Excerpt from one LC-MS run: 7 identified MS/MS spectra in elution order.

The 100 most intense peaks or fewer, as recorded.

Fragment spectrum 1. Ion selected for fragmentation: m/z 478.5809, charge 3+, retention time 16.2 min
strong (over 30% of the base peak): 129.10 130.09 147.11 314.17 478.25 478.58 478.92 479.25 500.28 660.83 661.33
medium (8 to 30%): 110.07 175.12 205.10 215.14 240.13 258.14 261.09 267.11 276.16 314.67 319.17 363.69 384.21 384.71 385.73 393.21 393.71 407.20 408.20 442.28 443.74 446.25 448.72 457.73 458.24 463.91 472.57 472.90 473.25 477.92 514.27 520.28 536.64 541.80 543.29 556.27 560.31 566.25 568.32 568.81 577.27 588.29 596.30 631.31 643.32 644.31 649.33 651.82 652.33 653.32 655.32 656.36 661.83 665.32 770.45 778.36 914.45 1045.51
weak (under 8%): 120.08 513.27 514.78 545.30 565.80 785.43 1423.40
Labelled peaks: y(1) = 147.11; y(2) = 276.16; y(3) = 407.20; y(4) = 520.28; y(5) = 649.33; y(6) = 778.36; y(9)++ = 596.30; y(10)++ = 660.83; b(5) = 656.36; b(6) = 785.43; b(6)++ = 393.21; b(7) = 914.45; b(7)++ = 457.73; b(8)++ = 514.27; b(10)++ = 644.31; y(1)-H2O = 129.10; y(1)-NH3 = 130.09; y(2)-H2O = 258.14; y(5)-H2O = 631.31; y(10)-H2O++ = 651.82; b(6)-H2O++ = 384.21; b(7)-H2O++ = 448.72; a(2) = 215.14; p-H2O+++ = 472.57; p+++ = 478.58; internal ME = 261.09; internal EREK = 543.29; b(6)-H2O++ iso1 = 384.71; b(6)++ iso1 = 393.71; y(3) iso1 = 408.20; b(7)++ iso1 = 458.24; p+++ iso1 = 478.92; p+++ iso2 = 479.25; y(10)++ iso1 = 661.33; y(10)++ iso2 = 661.83
Sequence: IEREKEELMEK [99%]

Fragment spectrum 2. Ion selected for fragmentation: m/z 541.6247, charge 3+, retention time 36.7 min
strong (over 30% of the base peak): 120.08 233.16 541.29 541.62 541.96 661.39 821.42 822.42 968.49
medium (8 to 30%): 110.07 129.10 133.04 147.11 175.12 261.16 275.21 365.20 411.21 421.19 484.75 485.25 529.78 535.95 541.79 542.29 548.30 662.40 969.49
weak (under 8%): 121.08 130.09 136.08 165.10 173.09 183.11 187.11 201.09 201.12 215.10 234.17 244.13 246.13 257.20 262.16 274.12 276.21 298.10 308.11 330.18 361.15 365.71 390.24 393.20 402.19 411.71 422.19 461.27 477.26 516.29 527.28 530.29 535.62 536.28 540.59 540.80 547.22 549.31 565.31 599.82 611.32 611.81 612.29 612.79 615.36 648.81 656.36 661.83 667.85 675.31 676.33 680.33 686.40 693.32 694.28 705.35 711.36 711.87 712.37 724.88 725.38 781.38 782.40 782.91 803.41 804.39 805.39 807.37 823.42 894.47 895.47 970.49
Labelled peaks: y(1) = 175.12; y(4) = 565.31; y(5) = 680.33; y(6) = 781.38; y(7) = 894.47; b(6)++ = 365.20; b(9)++ = 529.78; b(10)++ = 611.32; b(11)++ = 667.85; b(12)++ = 724.88; y(12)-NH3++ = 725.38; p-H2O+++ = 535.62; p-NH3+++ = 535.95; p+++ = 541.62; immonium Y = 136.08; b(6)++ iso1 = 365.71; b(9)++ iso1 = 530.29; p-NH3+++ iso1 = 536.28; p+++ iso1 = 541.96; p+++ iso2 = 542.29; b(10)++ iso1 = 611.81; y(7) iso1 = 895.47
Sequence: RLSRTDLTDYLNR [90%]

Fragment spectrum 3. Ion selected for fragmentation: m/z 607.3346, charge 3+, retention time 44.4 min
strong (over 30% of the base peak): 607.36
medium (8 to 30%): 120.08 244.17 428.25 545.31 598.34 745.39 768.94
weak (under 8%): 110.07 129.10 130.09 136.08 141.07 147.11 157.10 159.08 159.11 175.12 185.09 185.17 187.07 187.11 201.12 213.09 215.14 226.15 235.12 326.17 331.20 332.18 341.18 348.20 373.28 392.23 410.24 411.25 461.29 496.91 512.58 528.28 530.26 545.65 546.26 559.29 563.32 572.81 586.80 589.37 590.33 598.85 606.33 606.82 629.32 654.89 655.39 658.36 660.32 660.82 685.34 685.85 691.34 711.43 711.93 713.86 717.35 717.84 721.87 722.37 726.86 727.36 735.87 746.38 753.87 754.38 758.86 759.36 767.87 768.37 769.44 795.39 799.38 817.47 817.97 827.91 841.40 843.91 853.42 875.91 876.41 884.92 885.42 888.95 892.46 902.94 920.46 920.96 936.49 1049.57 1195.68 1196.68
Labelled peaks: y(1) = 147.11; y(3)++ = 159.11; y(11) = 1195.68; y(11)++ = 598.34; y(12)++ = 654.89; y(13)++ = 711.43; y(14)++ = 768.94; y(15)++ = 817.47; y(15)+++ = 545.31; b(2) = 187.07; y(1)-H2O = 129.10; y(1)-NH3 = 130.09; a(2) = 159.08; internal PDI = 326.17; y(15)+++ iso1 = 545.65; y(11)++ iso1 = 598.85; y(12)++ iso1 = 655.39; y(13)++ iso1 = 711.93; y(14)++ iso1 = 769.44; y(15)++ iso1 = 817.97; y(11) iso1 = 1196.68
Sequence: GEPDIIPATRNEPIGLK [99%]

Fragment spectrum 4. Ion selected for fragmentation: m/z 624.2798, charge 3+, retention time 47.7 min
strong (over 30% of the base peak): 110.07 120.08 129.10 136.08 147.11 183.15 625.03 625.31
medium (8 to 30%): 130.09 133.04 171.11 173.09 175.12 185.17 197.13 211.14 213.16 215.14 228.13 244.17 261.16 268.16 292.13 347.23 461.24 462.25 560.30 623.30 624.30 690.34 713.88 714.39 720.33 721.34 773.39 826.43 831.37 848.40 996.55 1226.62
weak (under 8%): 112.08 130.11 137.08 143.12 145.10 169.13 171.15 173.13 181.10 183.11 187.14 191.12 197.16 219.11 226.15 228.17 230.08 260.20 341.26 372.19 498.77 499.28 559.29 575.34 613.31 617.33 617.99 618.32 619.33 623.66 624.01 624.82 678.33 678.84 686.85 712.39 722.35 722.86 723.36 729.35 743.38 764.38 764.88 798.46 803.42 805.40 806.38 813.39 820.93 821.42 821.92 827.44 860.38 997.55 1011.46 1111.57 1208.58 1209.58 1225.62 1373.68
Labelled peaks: y(1) = 147.11; y(2) = 261.16; y(4) = 461.24; y(5) = 560.30; y(6) = 720.33; y(7) = 848.40; y(8) = 1011.46; b(2) = 228.13; b(7) = 729.35; b(8) = 860.38; y(1)-H2O = 129.10; y(1)-NH3 = 130.09; y(3)-H2O = 372.19; y(7)-NH3 = 831.37; immonium C(cam) = 133.04; immonium Y = 136.08; y(1)-H2O iso1 = 130.11; immonium Y iso1 = 137.08; y(6) iso1 = 721.34
Sequence: LNLEDSGMYQC[Carbamidomethyl]VAENK [99%]

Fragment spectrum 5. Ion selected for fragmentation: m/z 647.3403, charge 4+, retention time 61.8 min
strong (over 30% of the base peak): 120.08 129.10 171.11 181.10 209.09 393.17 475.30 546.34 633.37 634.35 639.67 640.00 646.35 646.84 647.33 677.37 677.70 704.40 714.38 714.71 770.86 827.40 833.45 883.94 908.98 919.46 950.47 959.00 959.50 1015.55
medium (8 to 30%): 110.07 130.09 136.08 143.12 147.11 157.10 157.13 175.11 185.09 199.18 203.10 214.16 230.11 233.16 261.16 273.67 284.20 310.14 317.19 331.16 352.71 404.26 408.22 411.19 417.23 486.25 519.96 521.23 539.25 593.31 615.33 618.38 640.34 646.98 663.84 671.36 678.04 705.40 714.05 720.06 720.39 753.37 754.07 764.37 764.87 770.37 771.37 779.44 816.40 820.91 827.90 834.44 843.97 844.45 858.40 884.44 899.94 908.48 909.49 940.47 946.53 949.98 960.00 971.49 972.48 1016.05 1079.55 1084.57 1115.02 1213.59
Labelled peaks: y(1) = 147.11; y(3) = 404.26; y(4) = 475.30; y(5) = 546.34; y(5)++ = 273.67; y(6) = 633.37; y(6)++ = 317.19; y(7) = 704.40; y(7)++ = 352.71; y(8) = 833.45; y(8)++ = 417.23; y(9) = 946.53; y(14)++ = 779.44; y(14)+++ = 519.96; y(15)++ = 843.97; y(16)++ = 908.48; y(17)++ = 959.00; y(17)+++ = 639.67; y(18)++ = 1015.55; y(18)+++ = 677.37; y(19)+++ = 720.06; b(13)++ = 764.37; b(14)++ = 820.91; y(1)-H2O = 129.10; y(1)-NH3 = 130.09; y(8)-H2O++ = 408.22; b(2)-H2O = 209.09; b(3)-H2O = 310.14; b(4)-H2O = 411.19; b(5)-H2O = 539.25; b(7)-H2O = 753.37; internal TT-CO = 175.11; internal TT-H2O = 185.09; internal TT = 203.10; internal TQ = 230.11; internal TTQ = 331.16; y(17)+++ iso1 = 640.00; y(17)+++ iso2 = 640.34; y(18)+++ iso1 = 677.70; y(18)+++ iso2 = 678.04; y(19)+++ iso1 = 720.39; b(13)++ iso1 = 764.87; y(8) iso1 = 834.44; y(16)++ iso1 = 908.98; y(16)++ iso2 = 909.49; y(17)++ iso1 = 959.50; y(17)++ iso2 = 960.00; y(18)++ iso1 = 1016.05
Sequence: EPTTQITEEVRDQLLEASAATRK [99%]

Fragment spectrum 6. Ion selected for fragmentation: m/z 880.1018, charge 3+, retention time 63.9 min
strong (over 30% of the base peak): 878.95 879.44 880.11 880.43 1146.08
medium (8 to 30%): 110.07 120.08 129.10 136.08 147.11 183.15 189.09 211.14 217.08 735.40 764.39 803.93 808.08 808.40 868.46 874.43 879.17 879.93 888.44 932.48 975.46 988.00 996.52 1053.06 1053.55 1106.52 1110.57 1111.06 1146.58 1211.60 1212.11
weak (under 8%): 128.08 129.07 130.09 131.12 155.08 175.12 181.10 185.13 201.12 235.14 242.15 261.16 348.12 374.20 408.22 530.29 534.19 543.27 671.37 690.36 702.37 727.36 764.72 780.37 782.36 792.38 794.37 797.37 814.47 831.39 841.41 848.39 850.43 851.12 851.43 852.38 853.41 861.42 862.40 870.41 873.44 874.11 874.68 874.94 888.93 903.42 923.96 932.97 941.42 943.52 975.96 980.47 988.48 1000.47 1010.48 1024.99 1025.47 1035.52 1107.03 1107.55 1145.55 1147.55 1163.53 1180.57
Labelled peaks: y(1) = 175.12; y(7) = 814.47; y(8) = 943.52; y(11)++ = 671.37; y(12)++ = 735.40; y(13)++ = 803.93; y(14)++ = 868.46; y(15)++ = 932.48; y(16)++ = 996.52; y(17)++ = 1053.06; y(18)++ = 1110.57; y(19)++ = 1146.08; y(19)+++ = 764.39; y(20)++ = 1211.60; y(20)+++ = 808.08; b(2) = 217.08; b(3) = 348.12; b(5) = 534.19; b(14)++ = 848.39; b(16)++ = 941.42; y(15)-NH3++ = 923.96; y(16)-NH3++ = 988.00; a(2) = 189.09; p-H2O+++ = 874.11; p-NH3+++ = 874.43; internal LQ = 242.15; immonium H = 110.07; y(17)++ iso1 = 1053.55; y(19)++ iso1 = 1146.58; y(20)++ iso1 = 1212.11
Sequence: SEMADLQQEHQREIEGLLENIR [99%]

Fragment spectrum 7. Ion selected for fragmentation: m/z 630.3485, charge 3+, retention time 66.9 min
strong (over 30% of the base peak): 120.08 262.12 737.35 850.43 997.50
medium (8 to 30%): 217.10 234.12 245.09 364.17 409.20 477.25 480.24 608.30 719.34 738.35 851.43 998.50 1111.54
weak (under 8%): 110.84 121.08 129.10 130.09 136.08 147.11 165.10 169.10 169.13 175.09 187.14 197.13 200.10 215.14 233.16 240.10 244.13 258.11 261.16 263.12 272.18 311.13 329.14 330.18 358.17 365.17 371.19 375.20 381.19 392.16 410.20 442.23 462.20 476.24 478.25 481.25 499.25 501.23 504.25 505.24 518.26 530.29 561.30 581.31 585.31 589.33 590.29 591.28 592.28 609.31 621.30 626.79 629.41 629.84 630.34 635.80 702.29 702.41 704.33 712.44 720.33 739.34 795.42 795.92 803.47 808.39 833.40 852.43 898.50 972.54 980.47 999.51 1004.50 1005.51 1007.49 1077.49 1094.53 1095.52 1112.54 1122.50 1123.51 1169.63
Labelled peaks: y(3) = 375.20; y(4) = 476.24; y(5) = 589.33; y(6) = 702.41; y(7) = 803.47; b(2) = 215.14; b(6) = 712.44; b(8) = 898.50; y(3)-NH3 = 358.17; b(2)-H2O = 197.13; b(11)-H2O = 1169.63; b(11)-H2O++ = 585.31; a(2) = 187.14
Sequence: TIDRLIADTSTIITEAR [90%]
Probable co-eluting peptide: FNFLEQAFDK [z=2] - y(1) = 147.11; y(4) = 480.24; y(5) = 608.30; y(6) = 737.35; y(7) = 850.43; y(8) = 997.50; y(9) = 1111.54

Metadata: The study's record names Homo sapiens and Mus musculus. Experimental condition: strain: C57BL/6; material: cerebellum; genotype: wild type; extract: whole tissue lysate (8 M urea); method: Orbitrap Exploris 480. Proteins were cut into peptides with trypsin. The method of fragmentation was HCD.